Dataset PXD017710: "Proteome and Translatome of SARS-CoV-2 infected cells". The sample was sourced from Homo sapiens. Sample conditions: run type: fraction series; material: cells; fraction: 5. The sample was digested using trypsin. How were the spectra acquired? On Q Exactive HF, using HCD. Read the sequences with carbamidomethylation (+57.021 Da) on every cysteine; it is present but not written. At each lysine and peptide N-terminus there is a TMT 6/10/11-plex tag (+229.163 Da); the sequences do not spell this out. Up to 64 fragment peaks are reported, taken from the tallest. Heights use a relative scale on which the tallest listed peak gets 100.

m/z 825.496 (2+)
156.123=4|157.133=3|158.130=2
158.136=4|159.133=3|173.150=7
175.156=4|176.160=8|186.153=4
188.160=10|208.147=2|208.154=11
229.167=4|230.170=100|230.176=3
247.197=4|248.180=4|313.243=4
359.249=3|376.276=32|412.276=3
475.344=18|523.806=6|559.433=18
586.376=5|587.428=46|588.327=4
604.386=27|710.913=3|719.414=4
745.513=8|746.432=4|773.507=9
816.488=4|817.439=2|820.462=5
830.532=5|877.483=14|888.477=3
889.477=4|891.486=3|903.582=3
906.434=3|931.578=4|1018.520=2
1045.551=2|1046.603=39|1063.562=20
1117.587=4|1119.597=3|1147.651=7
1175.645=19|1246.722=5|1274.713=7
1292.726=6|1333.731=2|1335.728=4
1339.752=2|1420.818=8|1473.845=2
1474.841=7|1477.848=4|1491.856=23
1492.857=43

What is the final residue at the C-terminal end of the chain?
Lysine, i.e. K.

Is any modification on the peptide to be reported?
No.

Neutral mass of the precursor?
1648.977 Da, the result of (m/z minus 1.00728) times 2.

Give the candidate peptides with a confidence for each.
KWGTDEVK
ID confidence: secure, 99%

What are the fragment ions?
m/z 230.170: cleaved tag
m/z 359.249: y1-17
m/z 376.276: y1
m/z 475.344: y2
m/z 523.806: b5^2
m/z 559.433: a1
m/z 586.376: y3-18
m/z 587.428: b1
m/z 588.327: b6^2
m/z 604.386: y3
m/z 719.414: y4
m/z 745.513: a2
m/z 773.507: b2
m/z 816.488: precursor-18^2
m/z 820.462: y5
m/z 830.532: b3
m/z 877.483: y6
m/z 903.582: a4
m/z 931.578: b4
m/z 1045.551: y7-18
m/z 1046.603: b5
m/z 1063.562: y7
m/z 1147.651: a6
m/z 1175.645: b6
m/z 1246.722: a7
m/z 1274.713: b7

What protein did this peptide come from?
Annexin A4 (ANXA4, P09525), residues 185 to 192.

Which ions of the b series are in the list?
b1, b2, b3, b4, b5, b6 and b7.

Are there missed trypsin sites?
1 found, after K1.